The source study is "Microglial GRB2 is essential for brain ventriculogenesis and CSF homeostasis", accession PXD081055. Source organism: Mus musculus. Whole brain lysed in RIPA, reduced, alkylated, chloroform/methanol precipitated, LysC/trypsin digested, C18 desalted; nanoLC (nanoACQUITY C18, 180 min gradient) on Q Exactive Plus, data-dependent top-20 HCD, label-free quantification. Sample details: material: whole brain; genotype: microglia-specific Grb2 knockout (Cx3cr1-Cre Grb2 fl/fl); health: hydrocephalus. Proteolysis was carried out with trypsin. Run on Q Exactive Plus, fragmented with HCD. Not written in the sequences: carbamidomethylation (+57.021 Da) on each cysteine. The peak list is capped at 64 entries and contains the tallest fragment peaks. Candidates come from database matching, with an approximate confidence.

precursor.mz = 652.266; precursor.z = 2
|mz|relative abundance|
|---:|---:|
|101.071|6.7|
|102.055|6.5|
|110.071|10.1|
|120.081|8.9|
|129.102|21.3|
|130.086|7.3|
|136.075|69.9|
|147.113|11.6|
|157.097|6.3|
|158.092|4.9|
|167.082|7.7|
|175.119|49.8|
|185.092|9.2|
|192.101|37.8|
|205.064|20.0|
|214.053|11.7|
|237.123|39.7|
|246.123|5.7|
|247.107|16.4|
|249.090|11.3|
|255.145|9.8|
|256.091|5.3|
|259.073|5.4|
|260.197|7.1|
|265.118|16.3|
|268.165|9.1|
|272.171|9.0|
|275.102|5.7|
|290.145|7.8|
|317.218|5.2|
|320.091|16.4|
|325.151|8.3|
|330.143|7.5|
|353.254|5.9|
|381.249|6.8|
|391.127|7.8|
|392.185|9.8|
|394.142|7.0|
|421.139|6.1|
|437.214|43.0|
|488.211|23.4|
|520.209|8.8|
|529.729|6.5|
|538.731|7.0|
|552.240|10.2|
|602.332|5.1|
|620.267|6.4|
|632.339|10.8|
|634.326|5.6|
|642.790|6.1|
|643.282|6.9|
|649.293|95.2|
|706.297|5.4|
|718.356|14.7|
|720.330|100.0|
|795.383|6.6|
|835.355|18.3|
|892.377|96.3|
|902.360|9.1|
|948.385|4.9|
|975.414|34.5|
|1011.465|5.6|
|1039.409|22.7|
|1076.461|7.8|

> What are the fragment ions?
- 175.119: y1
- 290.145: y2
- 437.214: y3
- 552.240: y4
- 649.293: y5
- 325.151: y5++
- 720.330: y6
- 835.355: y7
- 892.377: y8
- 1039.409: y9
- 520.209: y9++
- 265.118: b2
- 158.092: y1-NH3
- 975.414: y9-CH4SO
- 488.211: y9-CH4SO++
- 1076.461: y10-CH4SO
- 247.107: b2-H2O
- 394.142: b3-H2O
- 237.123: a2
- 620.267: parent-CH4SO++
- 205.064: int(M(ox)G)
- 249.090: int(TM(ox))
- 320.091: int(M(ox)GD)
- 391.127: int(M(ox)GDA)
- 421.139: int(TM(ox)GD)
- 120.081: imm. F
- 136.075: imm. Y

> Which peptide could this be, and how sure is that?
- YTM(ox)GDAPDFDR - high, 99%